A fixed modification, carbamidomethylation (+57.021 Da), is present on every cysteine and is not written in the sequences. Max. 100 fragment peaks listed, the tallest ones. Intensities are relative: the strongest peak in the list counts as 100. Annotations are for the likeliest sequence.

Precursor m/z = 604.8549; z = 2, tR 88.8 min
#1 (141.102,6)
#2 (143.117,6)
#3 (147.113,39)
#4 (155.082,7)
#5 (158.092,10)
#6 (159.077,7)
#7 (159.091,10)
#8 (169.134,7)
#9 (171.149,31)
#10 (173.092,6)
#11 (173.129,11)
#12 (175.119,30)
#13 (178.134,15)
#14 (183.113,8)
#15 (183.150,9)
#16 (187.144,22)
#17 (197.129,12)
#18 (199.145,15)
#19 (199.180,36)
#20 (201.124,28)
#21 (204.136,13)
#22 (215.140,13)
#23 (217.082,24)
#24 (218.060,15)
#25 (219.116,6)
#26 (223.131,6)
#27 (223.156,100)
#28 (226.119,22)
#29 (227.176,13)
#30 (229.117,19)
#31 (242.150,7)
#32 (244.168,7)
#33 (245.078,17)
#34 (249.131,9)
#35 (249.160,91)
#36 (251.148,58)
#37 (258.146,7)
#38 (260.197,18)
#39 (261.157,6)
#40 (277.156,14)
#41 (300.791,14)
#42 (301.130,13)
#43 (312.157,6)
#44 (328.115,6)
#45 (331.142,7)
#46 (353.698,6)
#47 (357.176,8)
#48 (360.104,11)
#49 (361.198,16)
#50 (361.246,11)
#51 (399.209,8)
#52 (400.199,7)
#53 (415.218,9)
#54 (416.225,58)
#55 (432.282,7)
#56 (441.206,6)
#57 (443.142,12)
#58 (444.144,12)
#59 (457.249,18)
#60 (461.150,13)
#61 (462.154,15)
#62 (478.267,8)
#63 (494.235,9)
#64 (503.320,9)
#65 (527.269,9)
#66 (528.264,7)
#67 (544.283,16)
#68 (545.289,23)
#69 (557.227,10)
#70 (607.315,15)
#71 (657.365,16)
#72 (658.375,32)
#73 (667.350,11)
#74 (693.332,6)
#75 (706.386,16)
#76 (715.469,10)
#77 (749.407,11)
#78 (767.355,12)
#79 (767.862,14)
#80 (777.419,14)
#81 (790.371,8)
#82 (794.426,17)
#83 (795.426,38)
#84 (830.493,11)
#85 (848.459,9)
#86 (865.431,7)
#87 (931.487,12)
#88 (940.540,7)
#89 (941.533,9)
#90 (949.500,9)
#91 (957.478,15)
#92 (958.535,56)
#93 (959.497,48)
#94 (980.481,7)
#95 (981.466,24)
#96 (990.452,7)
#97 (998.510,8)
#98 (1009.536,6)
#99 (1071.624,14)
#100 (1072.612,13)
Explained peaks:
147.11	y1
223.16	a2
242.15	int(VAA)
251.15	b2
260.20	y2
353.70	b6^2
357.18	int(IQD)
361.20	b3-H2O
361.25	y3
416.23	b8-NH3^2
432.28	y4
494.24	b4
503.32	y5
607.32	b5
706.39	b6
715.47	y7
777.42	b7
830.49	y8
848.46	b8
931.49	b9-H2O
940.54	y9-H2O
941.53	y9-NH3
949.50	b9
1071.62	y10
Putative IDs:
* HIQDIVAATLK, probability 99%
Mods: none; Theoretical neutral mass: 1207.6925 Da; Precursor error: +2.3 ppm; Cleavages seen: 10 of 10; Protein: Aldehyde oxidase 1 (Aox1, Q9Z0U5); Protein's organism: Rattus norvegicus

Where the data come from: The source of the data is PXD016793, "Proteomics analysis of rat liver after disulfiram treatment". The sample analysed here came from Rattus norvegicus. Experimental condition: strain: Sprague-Dawley; material: liver; treatment: disulfiram; dose: 100 mg/kg body weight; medium: standard diet; time: 12 weeks. The proteins had been digested by trypsin. Instrument used: Q Exactive. Fragmentation used: HCD.